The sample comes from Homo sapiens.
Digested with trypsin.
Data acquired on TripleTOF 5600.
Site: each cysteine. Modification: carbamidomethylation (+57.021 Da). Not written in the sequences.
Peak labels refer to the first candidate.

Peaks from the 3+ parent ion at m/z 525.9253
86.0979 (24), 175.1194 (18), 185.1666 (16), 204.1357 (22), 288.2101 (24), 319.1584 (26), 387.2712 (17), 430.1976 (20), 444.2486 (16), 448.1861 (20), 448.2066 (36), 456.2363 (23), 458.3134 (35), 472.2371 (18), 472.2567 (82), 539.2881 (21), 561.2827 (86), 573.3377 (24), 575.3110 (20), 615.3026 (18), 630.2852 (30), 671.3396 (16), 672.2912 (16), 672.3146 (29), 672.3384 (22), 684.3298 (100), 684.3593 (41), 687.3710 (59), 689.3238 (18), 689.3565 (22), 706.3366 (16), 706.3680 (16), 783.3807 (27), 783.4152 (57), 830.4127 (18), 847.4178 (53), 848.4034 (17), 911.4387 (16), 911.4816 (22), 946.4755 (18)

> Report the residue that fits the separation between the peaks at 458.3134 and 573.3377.
The step is 115.0243; aspartate (D) has residue mass 115.0269 and matches it.

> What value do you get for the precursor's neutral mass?
Applying (m/z − 1.00728) × 3 yields 1574.754 Da.

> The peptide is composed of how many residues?
Peptide length = 14 residues.

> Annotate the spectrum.
- 175.1194: y1
- 387.2712: y3
- 458.3134: y4
- 573.3377: y5
- 687.3710: y6
- 847.4178: y7
- 946.4755: y8
- 630.2852: b6
- 185.1666: a2
- 86.0979: imm. L/I

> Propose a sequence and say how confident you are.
{"IVEAGCVCNDAVIR": "firm, 99%"}

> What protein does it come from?
Calcium-transporting ATPase type 2C member 1 (ATP2C1, P98194), residues 404 to 417.